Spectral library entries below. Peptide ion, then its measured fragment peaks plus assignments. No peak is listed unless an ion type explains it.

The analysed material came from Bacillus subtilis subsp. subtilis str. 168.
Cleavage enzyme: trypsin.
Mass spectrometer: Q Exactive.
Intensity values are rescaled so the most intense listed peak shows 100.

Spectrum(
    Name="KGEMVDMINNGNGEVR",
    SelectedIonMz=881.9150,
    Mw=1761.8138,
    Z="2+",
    peaks=[
    (175.118,49,"y1"),
    (186.123,16,"b2"),
    (315.164,12,"b3"),
    (446.209,30,"b4"),
    (545.273,30,"b5"),
    (660.301,41,"b6"),
    (745.356,22,"y7"),
    (859.394,100,"y8"),
    (972.485,30,"y9"),
    (1103.527,35,"y10"),
    (1218.559,95,"y11"),
    (1317.627,26,"y12")
]
)
Confidence in the match: confident